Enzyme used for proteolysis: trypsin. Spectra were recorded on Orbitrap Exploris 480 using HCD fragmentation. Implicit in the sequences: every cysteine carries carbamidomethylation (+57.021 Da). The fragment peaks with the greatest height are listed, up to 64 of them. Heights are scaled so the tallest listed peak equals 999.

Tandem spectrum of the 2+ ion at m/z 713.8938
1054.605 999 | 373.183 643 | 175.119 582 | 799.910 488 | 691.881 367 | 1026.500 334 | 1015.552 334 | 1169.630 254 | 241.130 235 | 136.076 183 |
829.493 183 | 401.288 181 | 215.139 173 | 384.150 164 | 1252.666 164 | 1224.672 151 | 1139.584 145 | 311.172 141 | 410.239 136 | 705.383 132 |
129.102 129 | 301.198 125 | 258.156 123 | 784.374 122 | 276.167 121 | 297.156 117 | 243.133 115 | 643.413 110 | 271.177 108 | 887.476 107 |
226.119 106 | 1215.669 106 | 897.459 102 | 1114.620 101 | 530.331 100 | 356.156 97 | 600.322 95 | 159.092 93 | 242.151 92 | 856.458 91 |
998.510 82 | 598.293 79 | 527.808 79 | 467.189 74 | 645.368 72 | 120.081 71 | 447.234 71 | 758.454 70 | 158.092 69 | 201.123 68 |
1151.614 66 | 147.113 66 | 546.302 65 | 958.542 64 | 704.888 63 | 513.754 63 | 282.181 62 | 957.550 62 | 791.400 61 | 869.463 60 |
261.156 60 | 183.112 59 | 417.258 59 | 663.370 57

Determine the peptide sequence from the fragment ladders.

Neutral precursor mass: 1425.773 Da, from m/z 713.8938 at charge 2+.

y series, reading in from the C-terminus, initial value water plus a proton (19.018):
y1 175.119: +156.101 = R
y3 401.288: +226.169 = a gap consistent with L/I + L/I
y4 530.331: +129.043 = E
y5 643.413: +113.082 = L/I
y6 829.493: +186.080 = W
y7 957.550: +128.057 = Q
y8 1054.605: +97.055 = P
y9 1169.630: +115.025 = D
Difference between MH+ and the last y ion: 257.15 = a gap, perhaps E + K, or R + T

b ladder (N-terminus first), start = proton (1.007):
b2 258.156: +257.149 = a gap, perhaps E + K, or R + T
b3 373.183: +115.027 = D
b5 598.293: +225.110 = a gap, perhaps P + Q
b6 784.374: +186.081 = W
b7 897.459: +113.085 = L/I
b8 1026.500: +129.041 = E
b9 1139.584: +113.084 = L/I
b10 1252.666: +113.082 = L/I
Gap between the last b ion and the whole peptide (MH+, less water): 156.10 = R

From these steps alone: [257.149]DPQWLELLR. Each L may be isoleucine.

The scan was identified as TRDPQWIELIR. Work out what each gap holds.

The gap of 257.149 is TR, calculated 257.149.
Calculated mass 1425.773 Da; observed 1425.773 Da.

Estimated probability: 99%
Peaks accounted for: y1-NH3 = 158.092 | imm W = 159.092 | y1 = 175.119 | internal IE-CO = 215.139 | internal PQ = 226.119 | b2-NH3 = 241.130 | internal IE = 243.133 | b2 = 258.156 | y2-NH3 = 271.177 | b3-NH3 = 356.156 | b3 = 373.183 | y3 = 401.288 | b8++ = 513.754 | y8++ = 527.808 | y4 = 530.331 | b5 = 598.293 | y5 = 643.413 | y10++ = 663.370 | precursor-H2O++ = 704.888 | precursor-NH3++ = 705.383 | b6 = 784.374 | y6 = 829.493 | a7 = 869.463 | b7 = 897.459 | y7 = 957.550 | a8 = 998.510 | b8 = 1026.500 | y8 = 1054.605 | b9 = 1139.584 | y9-H2O = 1151.614 | y9 = 1169.630 | a10 = 1224.672 | b10 = 1252.666